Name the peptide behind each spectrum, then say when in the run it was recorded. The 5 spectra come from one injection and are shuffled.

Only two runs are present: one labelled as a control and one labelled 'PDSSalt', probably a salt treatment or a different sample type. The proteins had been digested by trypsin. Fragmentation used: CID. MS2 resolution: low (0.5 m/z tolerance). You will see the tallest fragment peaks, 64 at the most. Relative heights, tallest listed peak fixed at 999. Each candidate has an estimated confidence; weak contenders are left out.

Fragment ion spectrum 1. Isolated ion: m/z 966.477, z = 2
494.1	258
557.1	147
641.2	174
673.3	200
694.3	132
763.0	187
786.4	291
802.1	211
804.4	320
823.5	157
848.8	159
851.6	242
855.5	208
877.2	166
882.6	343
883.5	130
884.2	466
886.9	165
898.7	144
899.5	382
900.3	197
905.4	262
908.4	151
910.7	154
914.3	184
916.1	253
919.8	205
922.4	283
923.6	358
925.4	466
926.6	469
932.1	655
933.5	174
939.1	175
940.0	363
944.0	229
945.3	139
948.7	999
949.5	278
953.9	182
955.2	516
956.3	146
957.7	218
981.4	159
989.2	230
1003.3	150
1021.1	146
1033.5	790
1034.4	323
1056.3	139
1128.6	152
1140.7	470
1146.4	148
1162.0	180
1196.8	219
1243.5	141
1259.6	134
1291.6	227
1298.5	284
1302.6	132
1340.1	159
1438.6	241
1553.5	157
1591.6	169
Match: DVMDLVLLTQYFDTMK (confident, 99%)
Annotation: {"494.1": "y4", "641.2": "y5", "673.3": "b6", "786.4": "b7", "804.4": "y6", "899.5": "b8", "900.3": "b8 isotope", "914.3": "y7-H2O", "932.1": "y7", "957.7": "p-H2O^2", "1033.5": "y8", "1034.4": "y8 isotope", "1128.6": "b10", "1146.4": "y9", "1259.6": "y10", "1291.6": "b11", "1438.6": "b12", "1553.5": "b13"}
RT (min): 105.4

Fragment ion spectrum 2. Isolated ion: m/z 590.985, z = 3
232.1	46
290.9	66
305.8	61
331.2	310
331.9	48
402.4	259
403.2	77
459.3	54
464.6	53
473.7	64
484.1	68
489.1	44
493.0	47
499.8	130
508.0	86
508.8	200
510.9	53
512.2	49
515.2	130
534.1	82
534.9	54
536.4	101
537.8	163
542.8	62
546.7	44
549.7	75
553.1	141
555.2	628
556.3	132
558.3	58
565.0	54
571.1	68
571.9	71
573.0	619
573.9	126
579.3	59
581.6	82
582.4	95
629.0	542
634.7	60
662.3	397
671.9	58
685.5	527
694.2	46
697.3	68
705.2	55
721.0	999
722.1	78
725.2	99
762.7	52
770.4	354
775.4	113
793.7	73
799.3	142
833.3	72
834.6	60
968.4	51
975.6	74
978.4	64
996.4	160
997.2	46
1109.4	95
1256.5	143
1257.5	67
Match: LASDFLADYIFLAVGR (confident, 99%)
Annotation: {"232.1": "y2", "331.2": "y3", "515.2": "y5", "534.1": "b5", "555.2": "b10^2", "629.0": "b11^2", "662.3": "y6", "685.5": "b12^2", "721.0": "b13^2", "770.4": "b14^2", "775.4": "y7", "799.3": "b15^2", "833.3": "b8", "978.4": "b9-H2O", "996.4": "b9", "997.2": "b9 isotope", "1109.4": "b10", "1256.5": "b11", "1257.5": "b11 isotope"}
RT (min): 99.6

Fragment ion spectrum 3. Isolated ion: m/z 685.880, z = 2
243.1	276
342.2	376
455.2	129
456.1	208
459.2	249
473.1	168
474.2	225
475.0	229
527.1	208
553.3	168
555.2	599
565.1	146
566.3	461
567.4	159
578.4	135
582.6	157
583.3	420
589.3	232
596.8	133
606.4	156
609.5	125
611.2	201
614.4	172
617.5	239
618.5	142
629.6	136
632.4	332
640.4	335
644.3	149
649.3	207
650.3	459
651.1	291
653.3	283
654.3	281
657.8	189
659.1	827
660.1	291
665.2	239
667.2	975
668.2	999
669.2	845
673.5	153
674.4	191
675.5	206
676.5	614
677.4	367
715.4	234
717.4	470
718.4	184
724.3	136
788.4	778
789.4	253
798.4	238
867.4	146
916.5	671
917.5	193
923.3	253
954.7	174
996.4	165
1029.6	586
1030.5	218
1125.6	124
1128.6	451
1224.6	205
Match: IEVLQAQDDLVK (confident, 99%)
Annotation: {"243.1": "b2", "342.2": "b3", "455.2": "b4", "474.2": "y4", "566.3": "b5-NH3", "567.4": "b5-NH3 isotope", "583.3": "b5", "589.3": "y5", "676.5": "p-H2O^2", "717.4": "y6", "718.4": "y6 isotope", "788.4": "y7", "789.4": "y7 isotope", "916.5": "y8", "917.5": "y8 isotope", "1029.6": "y9", "1030.5": "y9 isotope", "1125.6": "b10", "1128.6": "y10", "1224.6": "b11"}
RT (min): 51.9

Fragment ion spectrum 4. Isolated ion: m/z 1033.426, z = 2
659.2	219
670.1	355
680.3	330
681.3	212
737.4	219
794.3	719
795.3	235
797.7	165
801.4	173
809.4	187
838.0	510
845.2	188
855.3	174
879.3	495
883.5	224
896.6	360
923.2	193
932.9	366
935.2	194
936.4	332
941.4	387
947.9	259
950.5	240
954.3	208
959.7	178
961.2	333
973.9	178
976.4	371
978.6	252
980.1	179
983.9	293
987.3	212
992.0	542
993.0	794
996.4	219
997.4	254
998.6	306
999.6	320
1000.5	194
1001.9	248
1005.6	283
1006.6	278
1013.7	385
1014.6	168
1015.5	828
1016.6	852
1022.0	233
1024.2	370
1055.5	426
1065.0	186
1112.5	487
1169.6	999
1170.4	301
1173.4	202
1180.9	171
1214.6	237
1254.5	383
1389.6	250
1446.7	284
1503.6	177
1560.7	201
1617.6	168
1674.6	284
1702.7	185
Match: GGGGYGGGGGGYGGGGFGGGGGYGGGR (confident, 99%)
Annotation: {"659.2": "b10-H2O", "680.3": "y8", "737.4": "y9", "794.3": "y10", "795.3": "y10 isotope", "809.4": "y21^2", "838.0": "y22^2", "879.3": "b12-H2O", "936.4": "b13-H2O", "941.4": "y11", "947.9": "y24^2", "954.3": "b13", "976.4": "y25^2", "998.6": "y12", "1024.2": "p-H2O^2", "1055.5": "y13", "1112.5": "y14", "1169.6": "y15", "1170.4": "y15 isotope", "1254.5": "b17-H2O", "1389.6": "y17", "1446.7": "y18", "1503.6": "y19", "1560.7": "y20", "1617.6": "y21", "1674.6": "y22", "1702.7": "b23-H2O"}
RT (min): 41.5

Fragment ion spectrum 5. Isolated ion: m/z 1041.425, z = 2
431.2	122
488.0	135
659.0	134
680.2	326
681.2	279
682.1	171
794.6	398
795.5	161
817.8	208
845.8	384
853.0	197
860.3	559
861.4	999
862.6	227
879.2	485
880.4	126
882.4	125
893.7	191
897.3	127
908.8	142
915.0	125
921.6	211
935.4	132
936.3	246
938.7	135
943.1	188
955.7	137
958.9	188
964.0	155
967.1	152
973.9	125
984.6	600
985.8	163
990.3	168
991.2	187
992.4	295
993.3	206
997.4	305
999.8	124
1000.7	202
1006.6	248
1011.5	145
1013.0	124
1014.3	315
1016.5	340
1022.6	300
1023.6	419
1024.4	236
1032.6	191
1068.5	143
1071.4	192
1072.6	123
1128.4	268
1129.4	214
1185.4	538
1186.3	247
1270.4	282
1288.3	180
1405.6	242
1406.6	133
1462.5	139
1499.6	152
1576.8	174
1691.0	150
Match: GGGGYGGGGGGYGGGGYGGGGGYGGGR (confident, 99%)
Annotation: {"431.2": "b6-H2O", "488.0": "b7-H2O", "680.2": "y8", "794.6": "y10", "795.5": "y10 isotope", "845.8": "y22^2", "879.2": "b12-H2O", "897.3": "b12", "936.3": "b13-H2O", "984.6": "y25^2", "997.4": "y12-NH3", "1011.5": "b14", "1013.0": "y26^2", "1014.3": "y12", "1032.6": "p-H2O^2", "1068.5": "b15", "1071.4": "y13", "1072.6": "y13 isotope", "1128.4": "y14", "1129.4": "y14 isotope", "1185.4": "y15", "1186.3": "y15 isotope", "1270.4": "b17-H2O", "1288.3": "b17", "1405.6": "y17", "1406.6": "y17 isotope", "1462.5": "y18", "1576.8": "y20"}
RT (min): 36.6